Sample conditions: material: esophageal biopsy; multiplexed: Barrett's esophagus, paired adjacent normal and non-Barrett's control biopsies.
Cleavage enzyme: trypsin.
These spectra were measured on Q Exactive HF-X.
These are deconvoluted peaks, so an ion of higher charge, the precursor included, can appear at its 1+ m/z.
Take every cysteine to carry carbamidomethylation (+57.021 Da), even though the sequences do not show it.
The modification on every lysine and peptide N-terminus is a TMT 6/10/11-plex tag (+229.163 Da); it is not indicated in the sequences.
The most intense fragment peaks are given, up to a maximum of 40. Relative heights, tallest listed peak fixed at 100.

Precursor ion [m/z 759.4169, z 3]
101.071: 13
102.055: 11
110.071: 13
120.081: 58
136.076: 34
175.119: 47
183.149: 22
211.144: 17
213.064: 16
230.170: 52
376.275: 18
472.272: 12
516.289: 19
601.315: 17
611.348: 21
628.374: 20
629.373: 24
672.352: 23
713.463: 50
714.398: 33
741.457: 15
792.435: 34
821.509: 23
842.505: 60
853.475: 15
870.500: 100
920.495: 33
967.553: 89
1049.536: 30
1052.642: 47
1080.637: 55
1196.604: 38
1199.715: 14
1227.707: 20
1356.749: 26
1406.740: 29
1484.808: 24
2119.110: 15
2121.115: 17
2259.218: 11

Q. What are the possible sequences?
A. RQNLEPLFEQYINNLR, 99%

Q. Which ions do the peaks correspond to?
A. immonium Q 101.071, immonium E 102.055, immonium F 120.081, immonium Y 136.076, y1 175.119, int. PL-CO 183.149, int. PL 211.144, intact tag 230.170, y4 516.289, b3-NH3 611.348, b3 628.374, y5 629.373, a4 713.463, b4 741.457, y6 792.435, a5 842.505, b5-NH3 853.475, b5 870.500, y7 920.495, b6 967.553, y8 1049.536, a7 1052.642, b7 1080.637, y9 1196.604, a8 1199.715, b8 1227.707, b9 1356.749, y11 1406.740, b10 1484.808

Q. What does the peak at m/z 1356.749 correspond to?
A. Ion b9 is the peak at m/z 1356.749: the first 9 residues (RQNLEPLFE), charge 1+.

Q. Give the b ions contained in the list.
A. b3, b4, b5, b6, b7, b8, b9 and b10.

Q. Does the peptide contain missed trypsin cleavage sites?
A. It contains 1, located after R1.

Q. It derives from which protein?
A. Keratin, type II cytoskeletal 5 (KRT5, P13647), residues 212 to 227; number of other genes with the same peptide: 3.